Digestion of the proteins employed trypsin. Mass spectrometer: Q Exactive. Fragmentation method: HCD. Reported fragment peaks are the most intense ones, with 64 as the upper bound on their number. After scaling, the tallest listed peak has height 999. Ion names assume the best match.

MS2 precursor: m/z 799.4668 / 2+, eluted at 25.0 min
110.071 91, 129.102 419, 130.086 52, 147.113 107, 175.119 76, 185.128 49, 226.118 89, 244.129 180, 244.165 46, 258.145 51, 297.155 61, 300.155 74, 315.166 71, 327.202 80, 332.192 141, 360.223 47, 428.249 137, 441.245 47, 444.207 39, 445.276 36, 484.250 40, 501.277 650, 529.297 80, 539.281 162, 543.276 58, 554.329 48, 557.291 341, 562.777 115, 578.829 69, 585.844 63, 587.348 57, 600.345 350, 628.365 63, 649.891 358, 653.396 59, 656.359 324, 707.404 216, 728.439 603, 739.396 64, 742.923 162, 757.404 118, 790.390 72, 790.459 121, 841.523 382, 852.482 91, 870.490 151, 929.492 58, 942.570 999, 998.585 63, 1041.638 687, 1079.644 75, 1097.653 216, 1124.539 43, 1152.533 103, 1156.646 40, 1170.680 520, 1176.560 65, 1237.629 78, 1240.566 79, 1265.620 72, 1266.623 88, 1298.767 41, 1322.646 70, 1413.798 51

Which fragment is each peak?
{"175.119": "y1", "185.128": "b2", "226.118": "PAG internal", "244.129": "DK internal", "258.145": "KE internal", "300.155": "b3", "315.166": "ADK internal", "428.249": "b4", "444.207": "ADKE internal", "484.250": "y5-NH3", "501.277": "y5", "529.297": "a5", "539.281": "b5-H2O", "557.291": "b5", "585.844": "y11 2+", "600.345": "y6", "628.365": "a6", "649.891": "y12 2+", "656.359": "b6", "707.404": "y13 2+", "728.439": "y7", "739.396": "b7-H2O", "742.923": "y14 2+", "757.404": "b7", "790.459": "precursor-H2O 2+", "841.523": "y8", "852.482": "b8-H2O", "870.490": "b8", "942.570": "y9", "998.585": "b9", "1041.638": "y10", "1079.644": "b10-H2O", "1097.653": "b10", "1170.680": "y11", "1298.767": "y12", "1413.798": "y13"}

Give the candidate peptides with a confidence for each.
1. IADKEVTIKVPAGTR	99%

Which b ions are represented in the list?
b2, b3, b4, b5, b6, b7, b8, b9 and b10.

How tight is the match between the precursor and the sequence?
The error is -0.5 ppm relative to the theoretical m/z of 799.4672.

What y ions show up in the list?
y1, y5, y6, y7, y8, y9, y10, y11, y12, y13 and y14.

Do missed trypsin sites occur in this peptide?
Yes, 2; the enzyme did not cut after K4 and K9.